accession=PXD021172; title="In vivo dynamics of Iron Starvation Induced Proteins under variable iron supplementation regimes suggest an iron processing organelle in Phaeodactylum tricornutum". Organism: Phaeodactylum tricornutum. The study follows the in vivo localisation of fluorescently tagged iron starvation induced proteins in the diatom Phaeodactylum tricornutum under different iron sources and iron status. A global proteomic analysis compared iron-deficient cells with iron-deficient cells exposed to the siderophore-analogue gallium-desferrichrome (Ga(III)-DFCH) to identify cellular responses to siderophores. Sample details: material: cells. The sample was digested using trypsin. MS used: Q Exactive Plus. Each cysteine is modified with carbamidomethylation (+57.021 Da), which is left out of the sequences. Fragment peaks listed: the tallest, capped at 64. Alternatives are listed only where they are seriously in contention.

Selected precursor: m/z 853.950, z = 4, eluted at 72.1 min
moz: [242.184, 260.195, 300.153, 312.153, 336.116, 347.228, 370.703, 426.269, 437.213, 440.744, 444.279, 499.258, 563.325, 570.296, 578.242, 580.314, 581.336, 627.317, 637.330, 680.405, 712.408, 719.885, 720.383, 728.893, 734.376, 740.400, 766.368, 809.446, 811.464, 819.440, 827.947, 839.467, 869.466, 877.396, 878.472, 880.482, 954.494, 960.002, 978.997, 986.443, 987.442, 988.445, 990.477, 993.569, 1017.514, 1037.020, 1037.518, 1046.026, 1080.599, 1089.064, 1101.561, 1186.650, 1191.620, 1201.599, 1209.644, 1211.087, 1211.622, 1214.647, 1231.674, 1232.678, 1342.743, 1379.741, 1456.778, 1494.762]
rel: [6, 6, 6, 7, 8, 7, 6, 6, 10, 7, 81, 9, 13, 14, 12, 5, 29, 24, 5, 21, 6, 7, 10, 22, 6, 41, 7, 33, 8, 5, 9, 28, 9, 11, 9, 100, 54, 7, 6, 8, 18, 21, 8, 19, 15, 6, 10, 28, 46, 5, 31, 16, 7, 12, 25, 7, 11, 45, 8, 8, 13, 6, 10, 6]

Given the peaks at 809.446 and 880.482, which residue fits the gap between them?
The gap equals 71.036 and corresponds to alanine (A), which has a residue mass of 71.037.

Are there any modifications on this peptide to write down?
No.

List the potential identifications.
RDNIAGLVDFLKNPTTYDGLESIAEVHPSIK
P(correct): 0.99

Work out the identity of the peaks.
242.18 y2-H2O | 260.20 y2 | 300.15 int(PTT) | 336.12 int(YDG) | 347.23 y3 | 370.70 b7^2 | 426.27 y4-H2O | 437.21 int(AEVH) | 440.74 y8^2 | 444.28 y4 | 499.26 b4 | 563.33 y5-H2O | 570.30 b5 | 578.24 int(PTTYD) | 581.34 y5 | 627.32 b6 | 680.41 y6 | 712.41 a7 | 719.89 b13-H2O^2 | 720.38 b13-NH3^2 | 728.89 b13^2 | 740.40 b7 | 809.45 y7 | 819.44 b15-NH3^2 | 827.95 b15^2 | 839.47 b8 | 869.47 b16-H2O^2 | 878.47 b16^2 | 880.48 y8 | 954.49 b9 | 960.00 b17^2 | 979.00 y18^2 | 993.57 y9 | 1017.51 b18^2 | 1037.02 b19-H2O^2 | 1037.52 b19-NH3^2 | 1046.03 b19^2 | 1080.60 y10 | 1101.56 b10 | 1186.65 a11 | 1191.62 y11-H2O | 1201.60 b22-H2O^2 | 1209.64 y11 | 1214.65 b11 | 1342.74 b12 | 1379.74 y13 | 1456.78 b13 | 1494.76 y14